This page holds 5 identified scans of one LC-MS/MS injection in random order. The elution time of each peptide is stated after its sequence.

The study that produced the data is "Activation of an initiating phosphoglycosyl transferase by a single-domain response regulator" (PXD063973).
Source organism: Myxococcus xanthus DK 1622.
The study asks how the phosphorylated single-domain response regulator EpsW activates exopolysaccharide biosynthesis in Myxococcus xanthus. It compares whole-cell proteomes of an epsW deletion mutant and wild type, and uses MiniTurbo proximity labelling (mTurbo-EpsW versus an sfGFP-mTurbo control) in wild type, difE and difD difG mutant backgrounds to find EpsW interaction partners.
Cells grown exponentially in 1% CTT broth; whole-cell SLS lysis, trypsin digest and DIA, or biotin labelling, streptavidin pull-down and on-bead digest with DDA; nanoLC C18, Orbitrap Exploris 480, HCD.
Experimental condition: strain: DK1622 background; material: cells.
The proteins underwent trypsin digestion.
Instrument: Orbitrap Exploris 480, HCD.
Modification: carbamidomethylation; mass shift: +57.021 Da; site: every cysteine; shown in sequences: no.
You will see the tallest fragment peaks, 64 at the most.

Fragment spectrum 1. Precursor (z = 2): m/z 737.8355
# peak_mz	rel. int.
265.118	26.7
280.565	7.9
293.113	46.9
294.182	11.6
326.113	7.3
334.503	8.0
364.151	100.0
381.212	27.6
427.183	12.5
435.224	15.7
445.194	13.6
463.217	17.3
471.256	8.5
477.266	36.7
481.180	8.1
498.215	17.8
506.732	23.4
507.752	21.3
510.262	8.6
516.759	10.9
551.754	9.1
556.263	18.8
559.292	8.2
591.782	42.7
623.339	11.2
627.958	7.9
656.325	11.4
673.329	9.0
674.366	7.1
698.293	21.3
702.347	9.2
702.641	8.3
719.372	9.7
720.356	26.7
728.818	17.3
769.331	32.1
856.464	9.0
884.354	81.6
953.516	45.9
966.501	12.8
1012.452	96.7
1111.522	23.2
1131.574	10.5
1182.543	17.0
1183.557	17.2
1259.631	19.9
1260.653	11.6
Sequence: YEAVKDAAEYCR
Certainty: 99%
Identified fragments:
m/z 364.151: b3
m/z 1012.452: y8
m/z 884.354: y7
m/z 293.113: b2
m/z 591.782: y10^2
m/z 769.331: y6
m/z 265.118: a2
m/z 506.732: y8^2
m/z 1111.522: y9
m/z 698.293: y5
m/z 556.263: y9^2
m/z 498.215: y3
m/z 463.217: b4
m/z 435.224: a4
RT: 13.3 min

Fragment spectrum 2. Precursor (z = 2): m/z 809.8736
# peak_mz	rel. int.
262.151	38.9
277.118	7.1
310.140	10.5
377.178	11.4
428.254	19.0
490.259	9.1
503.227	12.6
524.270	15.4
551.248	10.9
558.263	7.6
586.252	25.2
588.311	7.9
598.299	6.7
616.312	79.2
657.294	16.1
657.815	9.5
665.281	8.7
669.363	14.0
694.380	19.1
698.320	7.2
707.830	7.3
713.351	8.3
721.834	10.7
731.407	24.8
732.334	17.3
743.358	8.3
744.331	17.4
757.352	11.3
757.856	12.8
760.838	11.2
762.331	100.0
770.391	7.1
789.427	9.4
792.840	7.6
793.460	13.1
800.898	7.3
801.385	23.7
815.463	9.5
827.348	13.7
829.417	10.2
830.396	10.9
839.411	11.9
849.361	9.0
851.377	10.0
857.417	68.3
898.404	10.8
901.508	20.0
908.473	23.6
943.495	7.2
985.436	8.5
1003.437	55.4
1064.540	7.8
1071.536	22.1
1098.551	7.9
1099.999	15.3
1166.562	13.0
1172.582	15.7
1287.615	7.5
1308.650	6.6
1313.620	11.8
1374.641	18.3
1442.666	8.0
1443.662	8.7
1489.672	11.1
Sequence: GMKGELPGSPPDFEAS
Certainty: 99%
Identified fragments:
m/z 762.331: y7
m/z 616.312: b6
m/z 857.417: b9
m/z 1003.437: y10
m/z 586.252: PPDFE internal
m/z 1166.562: b12
m/z 757.856: b15^2+i
m/z 503.227: b5
m/z 839.411: b9-H2O
m/z 1313.620: b13
m/z 757.352: b15^2
m/z 551.248: PGSPPD internal
m/z 721.834: b14^2
m/z 310.140: PPD internal
m/z 849.361: y8
m/z 665.281: y6
m/z 1443.662: b14+i
m/z 985.436: y10-H2O
m/z 1442.666: b14
m/z 770.391: b8
m/z 277.118: FE internal
m/z 598.299: b6-H2O
RT: 23.7 min

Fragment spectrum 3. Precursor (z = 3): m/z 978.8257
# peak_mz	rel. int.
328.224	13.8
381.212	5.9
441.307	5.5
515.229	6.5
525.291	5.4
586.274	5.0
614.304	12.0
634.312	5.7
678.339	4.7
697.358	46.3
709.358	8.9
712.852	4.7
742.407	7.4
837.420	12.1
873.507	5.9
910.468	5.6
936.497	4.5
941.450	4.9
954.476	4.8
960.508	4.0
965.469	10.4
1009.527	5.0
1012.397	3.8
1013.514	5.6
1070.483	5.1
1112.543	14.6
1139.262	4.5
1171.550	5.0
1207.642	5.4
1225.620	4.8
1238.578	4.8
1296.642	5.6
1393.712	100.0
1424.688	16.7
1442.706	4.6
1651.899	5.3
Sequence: GCPTVVNNVETLASVPAIFQQGAEAYAK
Certainty: 99%
Identified fragments:
m/z 1393.712: y13
m/z 697.358: y13^2
m/z 1424.688: b14-H2O
m/z 1112.543: y10
m/z 837.420: y8
m/z 614.304: b6
m/z 965.469: y9
m/z 709.358: y7
m/z 515.229: b5
m/z 381.212: y3
m/z 634.312: y6-H2O
m/z 1296.642: y12
m/z 1070.483: b10
m/z 1171.550: b11
m/z 941.450: b9
m/z 1225.620: y11
m/z 1442.706: b14
RT: 39.2 min

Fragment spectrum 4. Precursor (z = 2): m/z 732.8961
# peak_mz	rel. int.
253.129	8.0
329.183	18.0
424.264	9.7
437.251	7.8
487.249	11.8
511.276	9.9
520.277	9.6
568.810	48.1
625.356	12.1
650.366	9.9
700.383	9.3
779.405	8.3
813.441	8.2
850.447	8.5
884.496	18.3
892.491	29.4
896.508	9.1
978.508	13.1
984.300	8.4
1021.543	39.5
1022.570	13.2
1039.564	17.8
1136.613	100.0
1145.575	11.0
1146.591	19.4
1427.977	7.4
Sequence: TNLPFLENVLAHP
Certainty: 99%
Identified fragments:
m/z 1136.613: y10
m/z 568.810: y10^2
m/z 1021.543: y9-H2O
m/z 892.491: y8
m/z 329.183: b3
m/z 1039.564: y9
m/z 625.356: y11^2
m/z 650.366: y6
m/z 511.276: y9-H2O^2
m/z 520.277: y9^2
m/z 779.405: y7
m/z 253.129: y2
m/z 437.251: y4
RT: 38.2 min

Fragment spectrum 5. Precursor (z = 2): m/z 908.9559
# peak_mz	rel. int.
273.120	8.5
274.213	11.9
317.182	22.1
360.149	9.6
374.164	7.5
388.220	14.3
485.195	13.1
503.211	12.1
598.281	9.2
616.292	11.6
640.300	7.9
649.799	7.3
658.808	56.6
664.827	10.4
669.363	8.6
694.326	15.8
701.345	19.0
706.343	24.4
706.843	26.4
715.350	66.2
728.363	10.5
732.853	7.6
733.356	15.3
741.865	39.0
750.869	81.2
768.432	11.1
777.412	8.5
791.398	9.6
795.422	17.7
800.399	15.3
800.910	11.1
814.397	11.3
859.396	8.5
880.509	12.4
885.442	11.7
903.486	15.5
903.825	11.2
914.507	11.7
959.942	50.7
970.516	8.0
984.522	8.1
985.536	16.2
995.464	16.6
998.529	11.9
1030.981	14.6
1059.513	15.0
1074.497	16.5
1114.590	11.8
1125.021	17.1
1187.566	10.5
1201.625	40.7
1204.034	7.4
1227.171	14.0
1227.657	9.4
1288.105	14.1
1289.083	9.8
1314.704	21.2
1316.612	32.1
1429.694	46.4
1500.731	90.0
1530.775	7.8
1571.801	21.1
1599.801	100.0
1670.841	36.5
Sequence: ATNSELSEARQELAVAQ
Certainty: 99%
Identified fragments:
m/z 1599.801: b15
m/z 1500.731: b14
m/z 750.869: b14^2
m/z 715.350: b13^2
m/z 658.808: b12^2
m/z 1429.694: b13
m/z 1201.625: y11
m/z 741.865: b14-H2O^2
m/z 1670.841: b16
m/z 1316.612: b12
m/z 706.843: b13-NH3^2
m/z 706.343: b13-H2O^2
m/z 317.182: y3
m/z 1314.704: y12
m/z 1571.801: a15
m/z 985.536: y9
m/z 800.399: b15^2
m/z 1059.513: b10
m/z 388.220: y4
m/z 485.195: b5-H2O
m/z 503.211: b5
m/z 1114.590: y10
m/z 914.507: y8
m/z 616.292: b6
m/z 814.397: y15-NH3^2
m/z 1187.566: b11
m/z 791.398: b15-H2O^2
m/z 598.281: b6-H2O
m/z 1530.775: y14
m/z 374.164: b4
m/z 649.799: b12-H2O^2
RT: 22.5 min